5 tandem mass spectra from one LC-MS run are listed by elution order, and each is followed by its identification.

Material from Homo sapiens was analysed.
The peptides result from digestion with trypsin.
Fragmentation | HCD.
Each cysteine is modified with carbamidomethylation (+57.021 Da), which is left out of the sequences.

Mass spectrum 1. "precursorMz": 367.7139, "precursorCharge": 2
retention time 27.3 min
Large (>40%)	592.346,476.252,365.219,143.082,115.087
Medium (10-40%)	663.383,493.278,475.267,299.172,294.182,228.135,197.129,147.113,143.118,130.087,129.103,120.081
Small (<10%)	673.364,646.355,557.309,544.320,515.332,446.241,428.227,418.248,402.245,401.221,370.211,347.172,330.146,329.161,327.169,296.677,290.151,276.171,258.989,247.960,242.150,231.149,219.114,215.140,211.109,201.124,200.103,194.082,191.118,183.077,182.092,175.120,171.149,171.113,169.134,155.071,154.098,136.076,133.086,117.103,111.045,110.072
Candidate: AAVQAFK
Posterior probability: 0.99
Fragment matches:
m/z 115.087: a2
m/z 120.081: imm. F
m/z 129.103: y1-H2O
m/z 130.087: y1-NH3
m/z 143.082: b2
m/z 143.118: internal AV-CO
m/z 147.113: y1
m/z 171.113: internal AV
m/z 191.118: internal AF-CO
m/z 200.103: internal QA
m/z 219.114: internal AF
m/z 228.135: internal VQ
m/z 242.150: b3
m/z 276.171: y2-H2O
m/z 294.182: y2
m/z 296.677: y5^2
m/z 299.172: internal AVQ
m/z 347.172: internal QAF
m/z 365.219: y3
m/z 370.211: b4
m/z 446.241: internal VQAF
m/z 475.267: y4-H2O
m/z 476.252: y4-NH3
m/z 493.278: y4
m/z 592.346: y5
m/z 646.355: y6-NH3
m/z 663.383: y6

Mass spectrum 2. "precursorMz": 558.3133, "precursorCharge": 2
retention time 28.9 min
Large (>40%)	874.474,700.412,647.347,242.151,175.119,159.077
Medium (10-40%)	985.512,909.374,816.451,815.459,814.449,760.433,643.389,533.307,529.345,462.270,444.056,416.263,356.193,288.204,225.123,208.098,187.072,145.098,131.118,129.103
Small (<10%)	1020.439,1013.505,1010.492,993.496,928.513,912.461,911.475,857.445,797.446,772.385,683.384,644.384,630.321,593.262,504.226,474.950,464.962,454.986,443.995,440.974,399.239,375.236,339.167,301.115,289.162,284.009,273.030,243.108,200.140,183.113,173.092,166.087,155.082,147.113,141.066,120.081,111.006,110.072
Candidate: IQNLNASTVR
Posterior probability: 0.99
Fragment matches:
m/z 141.066: internal AS-H2O
m/z 159.077: internal AS
m/z 175.119: y1
m/z 225.123: b2-NH3
m/z 242.151: b2
m/z 243.108: internal QN
m/z 339.167: b3-NH3
m/z 356.193: b3
m/z 375.236: y3
m/z 462.270: y4
m/z 533.307: y5
m/z 630.321: y6-NH3
m/z 647.347: y6
m/z 760.433: y7
m/z 857.445: y8-NH3
m/z 874.474: y8
m/z 985.512: y9-NH3

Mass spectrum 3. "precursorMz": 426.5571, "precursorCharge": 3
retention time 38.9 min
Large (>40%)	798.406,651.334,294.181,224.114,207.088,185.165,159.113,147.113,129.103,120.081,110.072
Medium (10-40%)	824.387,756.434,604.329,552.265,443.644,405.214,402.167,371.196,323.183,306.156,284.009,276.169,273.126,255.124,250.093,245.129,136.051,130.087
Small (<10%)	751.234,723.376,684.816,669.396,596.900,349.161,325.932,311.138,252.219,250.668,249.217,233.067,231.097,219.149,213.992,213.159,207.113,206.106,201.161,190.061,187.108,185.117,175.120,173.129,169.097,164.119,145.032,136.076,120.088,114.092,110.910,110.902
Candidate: [+43.0058]-LVSHFVEEFK
Posterior probability: 0.99
Fragment matches:
m/z 110.072: imm. H
m/z 120.081: imm. F
m/z 129.103: a1
m/z 130.087: y1-NH3
m/z 147.113: y1
m/z 159.113: internal VS-CO
m/z 169.097: internal VS-H2O
m/z 187.108: internal VS
m/z 276.169: y2-H2O
m/z 294.181: y2
m/z 405.214: y3-H2O
m/z 552.265: y4
m/z 651.334: y5
m/z 798.406: y6

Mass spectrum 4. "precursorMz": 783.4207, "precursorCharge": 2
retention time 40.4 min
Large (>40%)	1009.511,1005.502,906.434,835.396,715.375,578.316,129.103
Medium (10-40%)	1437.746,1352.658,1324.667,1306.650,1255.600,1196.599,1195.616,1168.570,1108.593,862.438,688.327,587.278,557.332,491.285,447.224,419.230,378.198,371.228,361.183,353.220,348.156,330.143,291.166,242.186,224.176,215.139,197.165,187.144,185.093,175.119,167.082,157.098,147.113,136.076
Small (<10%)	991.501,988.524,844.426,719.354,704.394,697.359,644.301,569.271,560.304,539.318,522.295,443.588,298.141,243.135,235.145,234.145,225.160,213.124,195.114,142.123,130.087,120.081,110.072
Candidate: KLESVFFHSLSGSK
Posterior probability: 0.99
Fragment matches:
m/z 110.072: imm. H
m/z 120.081: imm. F
m/z 129.103: y1-H2O
m/z 130.087: y1-NH3
m/z 147.113: y1
m/z 215.139: internal LE-CO
m/z 224.176: b2-H2O
m/z 225.160: b2-NH3
m/z 234.145: y2
m/z 242.186: b2
m/z 243.135: internal LE
m/z 291.166: y3
m/z 353.220: b3-H2O
m/z 371.228: b3
m/z 378.198: y4
m/z 491.285: y5
m/z 539.318: b5-H2O
m/z 557.332: b5
m/z 560.304: y6-H2O
m/z 578.316: y6
m/z 697.359: y7-H2O
m/z 704.394: b6
m/z 715.375: y7
m/z 844.426: y8-H2O
m/z 862.438: y8
m/z 988.524: b8
m/z 991.501: y9-H2O
m/z 1009.511: y9
m/z 1108.593: y10
m/z 1195.616: y11
m/z 1306.650: y12-H2O
m/z 1324.667: y12
m/z 1437.746: y13

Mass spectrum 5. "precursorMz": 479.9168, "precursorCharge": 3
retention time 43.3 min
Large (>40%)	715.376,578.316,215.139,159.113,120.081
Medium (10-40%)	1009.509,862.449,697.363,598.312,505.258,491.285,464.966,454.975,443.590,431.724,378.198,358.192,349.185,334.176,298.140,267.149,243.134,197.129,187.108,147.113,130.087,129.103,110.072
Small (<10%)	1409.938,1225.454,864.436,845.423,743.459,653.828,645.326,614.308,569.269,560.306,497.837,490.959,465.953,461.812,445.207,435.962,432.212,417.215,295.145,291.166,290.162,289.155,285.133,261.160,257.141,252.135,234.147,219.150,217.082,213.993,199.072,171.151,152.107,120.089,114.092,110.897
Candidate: LESVFFHSLSGSK
Posterior probability: 0.99
Fragment matches:
m/z 110.072: imm. H
m/z 120.081: imm. F
m/z 129.103: y1-H2O
m/z 130.087: y1-NH3
m/z 147.113: y1
m/z 159.113: internal SV-CO
m/z 187.108: internal SV
m/z 199.072: internal ES-H2O
m/z 215.139: a2
m/z 217.082: internal ES
m/z 234.147: y2
m/z 243.134: b2
m/z 257.141: internal FH-CO
m/z 267.149: internal FF-CO
m/z 285.133: internal FH
m/z 291.166: y3
m/z 295.145: internal FF
m/z 334.176: internal SVF
m/z 349.185: y7-H2O^2
m/z 358.192: y7^2
m/z 378.198: y4
m/z 431.724: y8^2
m/z 491.285: y5
m/z 505.258: y9^2
m/z 560.306: y6-H2O
m/z 578.316: y6
m/z 598.312: y11^2
m/z 653.828: y12-H2O^2
m/z 697.363: y7-H2O
m/z 715.376: y7
m/z 845.423: y8-NH3
m/z 862.449: y8
m/z 1009.509: y9